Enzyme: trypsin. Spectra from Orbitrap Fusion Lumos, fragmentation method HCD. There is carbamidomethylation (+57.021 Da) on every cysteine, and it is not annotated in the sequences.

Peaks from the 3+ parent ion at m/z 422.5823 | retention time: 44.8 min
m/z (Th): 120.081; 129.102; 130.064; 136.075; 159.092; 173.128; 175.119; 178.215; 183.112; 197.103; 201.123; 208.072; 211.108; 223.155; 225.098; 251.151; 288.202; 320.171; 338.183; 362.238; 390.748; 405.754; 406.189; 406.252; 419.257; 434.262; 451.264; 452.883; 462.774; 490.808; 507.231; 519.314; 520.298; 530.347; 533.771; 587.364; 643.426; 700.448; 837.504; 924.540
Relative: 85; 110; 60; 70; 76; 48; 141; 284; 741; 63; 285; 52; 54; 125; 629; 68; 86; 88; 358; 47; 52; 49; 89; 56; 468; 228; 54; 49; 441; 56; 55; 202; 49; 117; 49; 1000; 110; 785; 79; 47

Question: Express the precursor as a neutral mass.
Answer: The value is 1264.725 Da, the product of (m/z − 1.00728) and 3.

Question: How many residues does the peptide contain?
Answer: It has 10 residues.

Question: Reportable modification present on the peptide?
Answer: Reportable modification: yes; a diglycine remnant of ubiquitin on K8.

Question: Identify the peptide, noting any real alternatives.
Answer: {"EVISHIGK[+114.0429]LR": "secure"}

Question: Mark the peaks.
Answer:
- y1, 175.119
- int SH-CO, 197.103
- a2, 201.123
- b2-H2O, 211.108
- int HI-CO, 223.155
- int SH, 225.098
- int HI, 251.151
- y2, 288.202
- int ISH-H2O, 320.171
- int ISH, 338.183
- y6²⁺, 419.257
- int ISHI, 451.264
- y7²⁺, 462.774
- y8²⁺, 519.314
- y3, 530.347
- y4, 587.364
- y5, 700.448
- y6, 837.504
- y7, 924.540

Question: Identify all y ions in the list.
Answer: y1, y2, y3, y4, y5, y6, y7 and y8.

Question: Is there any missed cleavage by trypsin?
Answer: No.

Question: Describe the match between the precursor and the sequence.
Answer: Referenced to the computed m/z of 422.5823, the error is -0.1 ppm.

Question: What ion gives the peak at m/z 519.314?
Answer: m/z 519.314, ion y8²⁺, the last 8 residues (ISHIGKLR), charge 2+.